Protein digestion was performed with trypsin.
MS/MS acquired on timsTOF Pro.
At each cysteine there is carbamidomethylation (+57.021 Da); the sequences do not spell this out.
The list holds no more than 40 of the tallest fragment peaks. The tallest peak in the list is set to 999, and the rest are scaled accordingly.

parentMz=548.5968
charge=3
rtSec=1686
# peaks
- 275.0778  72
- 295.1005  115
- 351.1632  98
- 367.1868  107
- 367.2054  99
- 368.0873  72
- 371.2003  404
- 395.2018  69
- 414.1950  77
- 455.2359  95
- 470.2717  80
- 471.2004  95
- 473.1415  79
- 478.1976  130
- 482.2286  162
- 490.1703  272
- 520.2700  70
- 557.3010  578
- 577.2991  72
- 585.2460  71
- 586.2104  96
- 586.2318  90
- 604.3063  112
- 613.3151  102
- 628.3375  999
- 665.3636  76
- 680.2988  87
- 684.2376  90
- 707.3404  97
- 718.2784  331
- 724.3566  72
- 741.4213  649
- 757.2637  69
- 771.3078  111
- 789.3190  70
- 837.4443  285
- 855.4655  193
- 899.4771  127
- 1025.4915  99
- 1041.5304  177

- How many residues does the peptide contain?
  Peptide length = 15 residues.

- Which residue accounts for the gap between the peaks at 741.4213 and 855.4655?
  With a residue mass of 114.0429, asparagine (N) matches the gap of 114.0442.

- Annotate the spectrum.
  628.3375: y6, 741.4213: y7, 557.3010: y5, 371.2003: y3, 718.2784: b6, 837.4443: y8-H2O, 490.1703: b4, 855.4655: y8, 1041.5304: y10, 771.3078: b7-H2O, 455.2359: y9-NH3²⁺, 586.2318: b5-NH3, 470.2717: y4, 473.1415: b4-NH3, 414.1950: int(LDAN), 275.0778: b2, 585.2460: b5-H2O, 789.3190: b7, 395.2018: int(ASVH)

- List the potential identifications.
  1. NCQSLDANLASVHSK, probability 0.99

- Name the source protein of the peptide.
  Galactose-specific lectin nattectin-like (LOC113109306, A0A6P6Q5L2, Carassius auratus), residues 54 to 68 (other genes whose proteins hold it: 5).

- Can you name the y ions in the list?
  y3, y4, y5, y6, y7, y8 and y10.